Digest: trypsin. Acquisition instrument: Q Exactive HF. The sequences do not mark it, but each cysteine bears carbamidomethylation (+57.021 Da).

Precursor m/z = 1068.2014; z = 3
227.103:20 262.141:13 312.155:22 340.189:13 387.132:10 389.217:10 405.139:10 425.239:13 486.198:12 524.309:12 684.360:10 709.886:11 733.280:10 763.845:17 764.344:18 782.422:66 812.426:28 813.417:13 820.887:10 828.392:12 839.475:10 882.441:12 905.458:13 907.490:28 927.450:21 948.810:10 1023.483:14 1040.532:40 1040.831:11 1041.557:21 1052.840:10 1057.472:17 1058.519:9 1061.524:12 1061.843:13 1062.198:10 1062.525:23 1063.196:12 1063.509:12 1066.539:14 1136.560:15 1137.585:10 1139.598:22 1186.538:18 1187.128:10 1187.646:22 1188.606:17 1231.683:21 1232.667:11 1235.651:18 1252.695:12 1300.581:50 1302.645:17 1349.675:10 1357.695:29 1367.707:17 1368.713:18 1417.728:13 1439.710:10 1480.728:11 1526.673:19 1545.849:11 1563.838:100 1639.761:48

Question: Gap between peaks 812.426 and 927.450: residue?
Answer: Gap of 115.024 observed, consistent with residue mass 115.027 for aspartate (D).

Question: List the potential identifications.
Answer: AMDSVGGDPDKINPEIPVDLVIDHSVQVDK
Probability: 0.99

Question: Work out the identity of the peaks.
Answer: 262.141 [y2]; 812.426 [y7]; 927.450 [y8]; 1040.532 [y9]; 1139.598 [y10]; 1252.695 [y11]; 1367.707 [y12]; 684.360 [y12^2]; 1563.838 [y14]; 782.422 [y14^2]; 1187.128 [y21^2]; 1235.651 [y22^2]; 405.139 [b4]; 733.280 [b8]; 1186.538 [b12]; 1300.581 [b13]; 1526.673 [b15]; 763.845 [b15^2]; 1639.761 [b16]; 1545.849 [y14-H2O]; 387.132 [b4-H2O]; 486.198 [b5-H2O]; 1023.483 [b20-H2O^2]; 1062.198 [p-H2O^3]; 1062.525 [p-NH3^3]; 227.103 [PE internal]; 312.155 [PVD internal]; 340.189 [PEI internal]; 425.239 [IPVD internal]; 524.309 [PVDLV internal]; 764.344 [b15^2+i]; 1368.713 [y12+i]

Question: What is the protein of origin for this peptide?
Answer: Aconitate hydratase (BATR1942_07030, A0ABM5LX00), residues 112 to 141.

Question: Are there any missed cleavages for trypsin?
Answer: Missed sites: 1, after K11.

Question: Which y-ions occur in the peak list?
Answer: y2, y7, y8, y9, y10, y11, y12, y14, y21 and y22.